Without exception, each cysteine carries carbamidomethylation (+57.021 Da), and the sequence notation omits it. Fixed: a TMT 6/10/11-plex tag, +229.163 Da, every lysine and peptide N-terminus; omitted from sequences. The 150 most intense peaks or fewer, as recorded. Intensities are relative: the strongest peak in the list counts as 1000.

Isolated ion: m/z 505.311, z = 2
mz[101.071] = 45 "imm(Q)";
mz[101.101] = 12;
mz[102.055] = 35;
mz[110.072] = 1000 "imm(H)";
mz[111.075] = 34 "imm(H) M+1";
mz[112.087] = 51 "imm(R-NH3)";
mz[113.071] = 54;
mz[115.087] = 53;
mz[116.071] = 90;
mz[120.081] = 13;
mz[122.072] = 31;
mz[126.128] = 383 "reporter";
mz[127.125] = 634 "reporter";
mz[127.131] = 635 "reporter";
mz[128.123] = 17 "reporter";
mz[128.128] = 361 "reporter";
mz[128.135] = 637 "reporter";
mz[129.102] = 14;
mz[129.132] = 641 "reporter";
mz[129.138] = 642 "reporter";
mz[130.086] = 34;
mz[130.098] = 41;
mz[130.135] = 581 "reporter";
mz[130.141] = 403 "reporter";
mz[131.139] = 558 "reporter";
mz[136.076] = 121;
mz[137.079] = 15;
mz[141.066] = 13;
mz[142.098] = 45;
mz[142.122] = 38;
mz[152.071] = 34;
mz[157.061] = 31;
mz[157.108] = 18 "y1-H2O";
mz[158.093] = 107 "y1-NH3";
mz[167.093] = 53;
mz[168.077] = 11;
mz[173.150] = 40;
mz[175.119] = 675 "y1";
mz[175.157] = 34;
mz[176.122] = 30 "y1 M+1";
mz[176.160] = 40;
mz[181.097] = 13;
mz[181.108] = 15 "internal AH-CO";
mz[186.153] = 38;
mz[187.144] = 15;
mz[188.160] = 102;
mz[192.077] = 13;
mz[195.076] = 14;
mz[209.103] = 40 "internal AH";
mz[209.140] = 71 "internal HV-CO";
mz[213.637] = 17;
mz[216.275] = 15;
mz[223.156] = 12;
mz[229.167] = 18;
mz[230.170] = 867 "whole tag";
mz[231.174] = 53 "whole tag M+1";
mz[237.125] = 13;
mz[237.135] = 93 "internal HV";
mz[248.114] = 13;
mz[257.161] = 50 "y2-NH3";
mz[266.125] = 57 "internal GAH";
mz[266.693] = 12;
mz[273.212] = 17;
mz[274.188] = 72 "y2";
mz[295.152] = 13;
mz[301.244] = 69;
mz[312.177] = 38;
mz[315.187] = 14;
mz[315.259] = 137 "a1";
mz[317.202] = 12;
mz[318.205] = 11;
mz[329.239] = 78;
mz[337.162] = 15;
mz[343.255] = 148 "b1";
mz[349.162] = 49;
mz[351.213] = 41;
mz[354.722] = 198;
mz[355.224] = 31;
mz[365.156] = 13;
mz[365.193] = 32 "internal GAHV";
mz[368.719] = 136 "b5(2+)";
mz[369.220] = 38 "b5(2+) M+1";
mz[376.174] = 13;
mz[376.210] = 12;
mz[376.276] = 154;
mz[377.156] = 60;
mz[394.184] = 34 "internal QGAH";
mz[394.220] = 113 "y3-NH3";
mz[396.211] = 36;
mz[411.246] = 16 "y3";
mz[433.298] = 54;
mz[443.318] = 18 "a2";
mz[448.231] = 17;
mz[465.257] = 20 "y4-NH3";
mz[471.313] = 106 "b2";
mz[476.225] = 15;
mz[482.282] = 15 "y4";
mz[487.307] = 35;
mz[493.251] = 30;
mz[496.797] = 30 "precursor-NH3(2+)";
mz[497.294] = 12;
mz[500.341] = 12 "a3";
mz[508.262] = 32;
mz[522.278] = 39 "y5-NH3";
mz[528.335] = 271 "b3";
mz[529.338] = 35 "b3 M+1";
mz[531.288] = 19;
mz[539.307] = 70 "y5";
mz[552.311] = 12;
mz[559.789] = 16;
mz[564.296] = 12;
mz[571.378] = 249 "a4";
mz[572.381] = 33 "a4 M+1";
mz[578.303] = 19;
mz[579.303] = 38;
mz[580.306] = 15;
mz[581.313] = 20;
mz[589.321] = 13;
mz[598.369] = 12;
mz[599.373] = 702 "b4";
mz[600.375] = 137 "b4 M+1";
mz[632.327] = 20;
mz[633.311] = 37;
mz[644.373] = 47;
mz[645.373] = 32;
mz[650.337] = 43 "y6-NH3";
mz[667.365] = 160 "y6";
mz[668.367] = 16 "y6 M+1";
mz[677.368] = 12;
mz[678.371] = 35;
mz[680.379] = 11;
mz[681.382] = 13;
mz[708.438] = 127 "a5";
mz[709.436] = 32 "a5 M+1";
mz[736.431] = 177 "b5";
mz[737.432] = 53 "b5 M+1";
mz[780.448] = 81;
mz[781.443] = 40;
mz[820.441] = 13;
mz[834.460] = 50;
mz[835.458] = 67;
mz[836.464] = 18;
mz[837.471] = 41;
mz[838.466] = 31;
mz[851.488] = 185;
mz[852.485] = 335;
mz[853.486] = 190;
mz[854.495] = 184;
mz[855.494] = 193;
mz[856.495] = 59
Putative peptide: LQGAHVR - near certain
Modifications: only the fixed ones
Calculated monoisotopic mass: 1008.6032 Da
Intensity explained: 74%
Cleavages seen: 6 of 6
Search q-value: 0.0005
Protein match: Histidine--tRNA ligase, cytoplasmic (Hars1, Q61035)
Neutral mass: 1008.607 Da

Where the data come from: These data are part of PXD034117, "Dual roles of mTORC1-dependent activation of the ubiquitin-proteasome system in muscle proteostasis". Material from Mus musculus was analysed. Conditions of this sample: material: skeletal muscle. The peptides come from proteins digested with trypsin. The instrument used was Q Exactive HF.